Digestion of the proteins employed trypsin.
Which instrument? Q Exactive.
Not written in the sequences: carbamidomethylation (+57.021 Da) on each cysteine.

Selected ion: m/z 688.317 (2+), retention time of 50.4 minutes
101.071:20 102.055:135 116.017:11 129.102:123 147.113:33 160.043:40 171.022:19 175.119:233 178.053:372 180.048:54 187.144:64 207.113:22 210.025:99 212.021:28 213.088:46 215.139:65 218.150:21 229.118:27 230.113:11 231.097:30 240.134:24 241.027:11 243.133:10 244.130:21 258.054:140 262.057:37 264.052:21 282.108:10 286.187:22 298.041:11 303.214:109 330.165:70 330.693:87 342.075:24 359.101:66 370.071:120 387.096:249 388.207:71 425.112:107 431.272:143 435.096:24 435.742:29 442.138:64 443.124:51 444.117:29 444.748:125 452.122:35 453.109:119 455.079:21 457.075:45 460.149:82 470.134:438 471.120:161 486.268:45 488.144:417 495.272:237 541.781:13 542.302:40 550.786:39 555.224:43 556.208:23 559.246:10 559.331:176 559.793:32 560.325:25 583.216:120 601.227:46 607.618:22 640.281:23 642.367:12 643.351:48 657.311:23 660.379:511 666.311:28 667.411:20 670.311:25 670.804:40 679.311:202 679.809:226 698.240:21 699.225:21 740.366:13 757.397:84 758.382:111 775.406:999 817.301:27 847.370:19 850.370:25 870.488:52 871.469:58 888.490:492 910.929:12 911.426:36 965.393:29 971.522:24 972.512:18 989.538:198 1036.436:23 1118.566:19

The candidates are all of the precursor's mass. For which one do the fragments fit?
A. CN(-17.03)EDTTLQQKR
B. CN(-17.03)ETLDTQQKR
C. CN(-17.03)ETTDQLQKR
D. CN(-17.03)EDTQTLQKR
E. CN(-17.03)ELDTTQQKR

Pick B, CN(-17.03)ETLDTQQKR. b and y ions matched: 11 for A, 18 for B, 12 for C, 9 for D and 13 for E.

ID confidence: 90%
Peaks accounted for:
| m/z | ion |
|---|---|
| 175.12 | y1 |
| 303.21 | y2 |
| 431.27 | y3 |
| 559.33 | y4 |
| 660.38 | y5 |
| 330.69 | y5++ |
| 775.41 | y6 |
| 388.21 | y6++ |
| 888.49 | y7 |
| 444.75 | y7++ |
| 989.54 | y8 |
| 495.27 | y8++ |
| 559.79 | y9++ |
| 258.05 | b2 |
| 387.10 | b3 |
| 488.14 | b4 |
| 601.23 | b5 |
| 817.30 | b7 |
| 286.19 | y2-NH3 |
| 542.30 | y4-NH3 |
| 642.37 | y5-H2O |
| 643.35 | y5-NH3 |
| 757.40 | y6-H2O |
| 758.38 | y6-NH3 |
| 871.47 | y7-NH3 |
| 435.74 | y7-H2O++ |
| 971.52 | y8-H2O |
| 972.51 | y8-NH3 |
| 486.27 | y8-H2O++ |
| 550.79 | y9-H2O++ |
| 241.03 | b2-NH3 |
| 370.07 | b3-NH3 |
| 470.13 | b4-H2O |
| 471.12 | b4-NH3 |
| 583.22 | b5-H2O |
| 698.24 | b6-H2O |
| 699.23 | b6-NH3 |
| 359.10 | a3 |
| 460.15 | a4 |
| 679.31 | prec-H2O++ |
| 679.81 | prec-NH3++ |
| 187.14 | internal TL-CO |
| 213.09 | internal ET-H2O |
| 215.14 | internal TL |
| 229.12 | internal LD |
| 230.11 | internal TQ |
| 231.10 | internal ET |
| 330.17 | internal TLD |
| 101.07 | imm(Q) |
| 102.06 | imm(E) |